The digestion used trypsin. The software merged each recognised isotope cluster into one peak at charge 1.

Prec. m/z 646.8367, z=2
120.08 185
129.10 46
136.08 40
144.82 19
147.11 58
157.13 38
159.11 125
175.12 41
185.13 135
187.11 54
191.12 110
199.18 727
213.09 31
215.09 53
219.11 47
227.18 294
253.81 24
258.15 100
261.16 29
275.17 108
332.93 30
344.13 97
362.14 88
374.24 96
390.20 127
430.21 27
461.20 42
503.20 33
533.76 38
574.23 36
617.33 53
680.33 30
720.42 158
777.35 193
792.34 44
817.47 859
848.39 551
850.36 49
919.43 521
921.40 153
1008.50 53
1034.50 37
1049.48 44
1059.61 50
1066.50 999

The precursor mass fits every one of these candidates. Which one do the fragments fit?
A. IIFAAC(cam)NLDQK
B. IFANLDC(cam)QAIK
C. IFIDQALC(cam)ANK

Answer A: IIFAAC(cam)NLDQK. The b and y ion matches total 11 for A, 2 for B and 5 for C.

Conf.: 0.99
Peak annotations: 1066.50 is y9+ | 199.18 is a2+ | 848.39 is y7+ | 919.43 is y8+ | 227.18 is b2+ | 777.35 is y6+ | 120.08 is imm(F) | 390.20 is y3+ | 191.12 is int(FA-CO) | 275.17 is y2+ | 258.15 is y2-NH3+ | 374.24 is b3+ | 147.11 is y1+ | 617.33 is y5+ | 219.11 is int(FA) | 129.10 is y1-H2O+ | 1049.48 is y9-NH3+ | 533.76 is y9++ | 261.16 is int(IF)